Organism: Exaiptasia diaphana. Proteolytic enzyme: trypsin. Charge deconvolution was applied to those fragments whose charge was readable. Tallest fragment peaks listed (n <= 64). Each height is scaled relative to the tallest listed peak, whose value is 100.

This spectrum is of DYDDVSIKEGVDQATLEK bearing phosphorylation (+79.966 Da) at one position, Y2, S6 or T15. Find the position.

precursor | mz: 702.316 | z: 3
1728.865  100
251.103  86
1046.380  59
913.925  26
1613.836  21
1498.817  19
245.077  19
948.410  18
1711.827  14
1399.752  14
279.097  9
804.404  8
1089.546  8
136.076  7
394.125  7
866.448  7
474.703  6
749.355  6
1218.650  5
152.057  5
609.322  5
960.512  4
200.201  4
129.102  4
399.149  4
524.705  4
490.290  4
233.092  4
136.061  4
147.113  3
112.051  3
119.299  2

The residue carrying it is S6: DYDDVS(+79.97)IKEGVDQATLEK. The observation of b2 at 279.097, y16++ at 913.925 and y15 at 1711.827 is consistent with S6 and inconsistent with Y2. The ions y11++ at 609.322, y7 at 804.404 and y10 at 1089.546 fit S6 and not T15.

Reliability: 0.99
Identified fragments: y1-H2O (129.102) | Y immonium (136.076) | y1 (147.113) | a2 (251.103) | b2 (279.097) | b3 (394.125) | y4 (490.290) | y11++ (609.322) | y13++ (749.355) | y7 (804.404) | y16++ (913.925) | y9 (960.512) | y10 (1089.546) | y13-H3PO4 (1399.752) | y14-H3PO4 (1498.817) | y15-H3PO4 (1613.836) | y15 (1711.827) | y16-H3PO4 (1728.865)